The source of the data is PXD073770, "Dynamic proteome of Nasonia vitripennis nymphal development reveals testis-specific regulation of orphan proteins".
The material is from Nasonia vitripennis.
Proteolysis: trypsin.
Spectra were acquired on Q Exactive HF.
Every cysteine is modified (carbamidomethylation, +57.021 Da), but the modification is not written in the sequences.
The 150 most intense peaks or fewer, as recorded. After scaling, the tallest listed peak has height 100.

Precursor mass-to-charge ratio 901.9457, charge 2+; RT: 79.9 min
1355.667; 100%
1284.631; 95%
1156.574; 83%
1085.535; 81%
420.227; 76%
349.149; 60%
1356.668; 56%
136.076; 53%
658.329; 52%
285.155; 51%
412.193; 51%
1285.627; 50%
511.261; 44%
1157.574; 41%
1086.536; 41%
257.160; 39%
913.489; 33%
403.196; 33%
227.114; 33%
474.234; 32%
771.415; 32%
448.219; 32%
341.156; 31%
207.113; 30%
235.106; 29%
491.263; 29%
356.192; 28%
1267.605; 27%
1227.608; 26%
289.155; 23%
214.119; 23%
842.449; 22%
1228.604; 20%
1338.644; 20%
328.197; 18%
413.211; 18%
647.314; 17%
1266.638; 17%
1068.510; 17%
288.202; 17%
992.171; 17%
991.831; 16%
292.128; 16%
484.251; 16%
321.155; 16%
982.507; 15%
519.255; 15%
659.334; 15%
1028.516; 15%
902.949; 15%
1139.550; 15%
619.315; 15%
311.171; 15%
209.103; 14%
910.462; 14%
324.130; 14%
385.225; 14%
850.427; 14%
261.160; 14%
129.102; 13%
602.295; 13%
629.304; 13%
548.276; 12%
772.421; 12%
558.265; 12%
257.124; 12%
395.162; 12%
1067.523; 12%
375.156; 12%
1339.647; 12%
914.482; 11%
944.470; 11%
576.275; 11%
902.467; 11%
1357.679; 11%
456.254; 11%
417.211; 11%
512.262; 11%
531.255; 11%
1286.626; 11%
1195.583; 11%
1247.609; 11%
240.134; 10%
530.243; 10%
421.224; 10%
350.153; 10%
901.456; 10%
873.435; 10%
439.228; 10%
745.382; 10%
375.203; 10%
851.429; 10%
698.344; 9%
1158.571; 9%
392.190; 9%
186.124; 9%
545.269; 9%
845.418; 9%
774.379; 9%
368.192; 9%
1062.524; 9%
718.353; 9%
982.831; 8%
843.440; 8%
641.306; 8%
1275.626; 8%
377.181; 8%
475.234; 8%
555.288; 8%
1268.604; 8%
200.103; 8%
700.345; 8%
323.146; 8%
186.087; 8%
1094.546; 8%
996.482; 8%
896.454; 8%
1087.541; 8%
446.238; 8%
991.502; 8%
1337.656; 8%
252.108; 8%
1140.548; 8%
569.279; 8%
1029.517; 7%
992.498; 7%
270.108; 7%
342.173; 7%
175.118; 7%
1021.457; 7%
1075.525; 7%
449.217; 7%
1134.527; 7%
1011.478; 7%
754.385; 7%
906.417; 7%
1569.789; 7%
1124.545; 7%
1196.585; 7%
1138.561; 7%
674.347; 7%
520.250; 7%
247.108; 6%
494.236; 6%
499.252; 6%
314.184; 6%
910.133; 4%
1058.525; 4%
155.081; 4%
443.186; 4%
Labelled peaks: 227.114 -> y2+ | 341.156 -> y3+ | 412.193 -> y4+ | 511.261 -> y5+ | 658.329 -> y6+ | 771.415 -> y7+ | 842.449 -> y8+ | 913.489 -> y9+ | 1028.516 -> y10+ | 1085.535 -> y11+ | 1156.574 -> y12+ | 1227.608 -> y13+ | 1284.631 -> y14+ | 1355.667 -> y15+ | 235.106 -> b2+ | 292.128 -> b3+ | 349.149 -> b4+ | 448.219 -> b5+ | 519.255 -> b6+ | 576.275 -> b7+ | 647.314 -> b8+ | 718.353 -> b9+ | 209.103 -> y2-H2O+ | 323.146 -> y3-H2O+ | 324.130 -> y3-NH3+ | 395.162 -> y4-NH3+ | 494.236 -> y5-NH3+ | 641.306 -> y6-NH3+ | 754.385 -> y7-NH3+ | 896.454 -> y9-NH3+ | 1011.478 -> y10-NH3+ | 1067.523 -> y11-H2O+ | 1068.510 -> y11-NH3+ | 1138.561 -> y12-H2O+ | 1139.550 -> y12-NH3+ | 1267.605 -> y14-NH3+ | 1337.656 -> y15-H2O+ | 1338.644 -> y15-NH3+ | 558.265 -> b7-H2O+ | 629.304 -> b8-H2O+ | 700.345 -> b9-H2O+ | 207.113 -> a2+ | 321.155 -> a4+ | 491.263 -> a6+ | 619.315 -> a8+ | 186.087 -> internal AN | 200.103 -> internal AGA | 214.119 -> internal GGV | 252.108 -> internal NH | 257.124 -> internal GAAG | 261.160 -> internal LF | 285.155 -> internal VAN | 136.076 -> immonium Y | 350.153 -> b4+ isotope | 512.262 -> y5+ isotope | 659.334 -> y6+ isotope | 772.421 -> y7+ isotope | 1029.517 -> y10+ isotope | 1086.536 -> y11+ isotope | 1087.541 -> y11+ 2nd isotope | 1140.548 -> y12-NH3+ isotope | 1157.574 -> y12+ isotope | 1158.571 -> y12+ 2nd isotope | 1228.604 -> y13+ isotope | 1268.604 -> y14-NH3+ isotope | 1285.627 -> y14+ isotope | 1286.626 -> y14+ 2nd isotope | 1339.647 -> y15-NH3+ isotope | 1356.668 -> y15+ isotope | 1357.679 -> y15+ 2nd isotope
Peptide: YAGGVAGAAGDAALFVANHA (prob. 99%)
Mods: none
Theoretical neutral mass: 1801.8747 Da
Error: +1.2 ppm
Explained intensity: 64%
Backbone bonds with an ion: 17 of 19
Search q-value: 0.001
Protein's organism: Nasonia vitripennis
Specificity: one end was not made by the enzyme